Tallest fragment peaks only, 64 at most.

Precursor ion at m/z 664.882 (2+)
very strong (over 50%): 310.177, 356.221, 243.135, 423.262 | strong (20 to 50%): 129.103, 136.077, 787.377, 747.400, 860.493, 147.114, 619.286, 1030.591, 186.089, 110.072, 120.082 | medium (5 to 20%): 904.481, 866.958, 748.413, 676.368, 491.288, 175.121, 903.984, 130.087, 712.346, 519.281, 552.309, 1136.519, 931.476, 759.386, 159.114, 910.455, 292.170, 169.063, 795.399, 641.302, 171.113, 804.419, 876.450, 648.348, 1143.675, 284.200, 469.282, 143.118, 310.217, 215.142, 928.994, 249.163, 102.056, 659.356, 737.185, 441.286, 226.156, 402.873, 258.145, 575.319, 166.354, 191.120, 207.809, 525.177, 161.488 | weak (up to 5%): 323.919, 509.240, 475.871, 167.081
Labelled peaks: 102.056 (E immonium), 169.063 (b2-NH3), 175.121 (y1), 186.089 (b2), 441.286 (a5), 469.282 (b5), 575.319 (y5), 676.368 (y6), 747.400 (y7), 860.493 (y8), 1030.591 (y10), 1143.675 (y11)
First choice: GQIGLIATEATVR
Reliability: 99%
Molecular formula: C57H101N17O19
Calculated monoisotopic mass: 1327.7460 Da
Backbone bonds with an ion: 7 of 12
Protein's organism: Acididesulfobacillus acetoxydans
Precursor neutral mass: 1327.749 Da
Apparently also in the isolation window: RFEADPAYADFATM(+15.99)M(+15.99)VK (3+, m/z 665.65): 147.114 (y1), 619.286 (b5), 641.302 (y5), 712.346 (y6), 787.377 (b7)

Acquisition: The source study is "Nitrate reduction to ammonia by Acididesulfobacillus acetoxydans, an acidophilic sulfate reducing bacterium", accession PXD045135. The sample was obtained from Acididesulfobacillus acetoxydans. Recorded for this sample: strain: DSM 29876; material: cells; medium: anoxic basal medium with glycerol and yeast extract; time: mid-exponential phase; treatment: nitrate as electron acceptor (20 mM nitrate). Proteins were digested with trypsin. MS2 spectra: HCD, acquired on Orbitrap Exploris 480.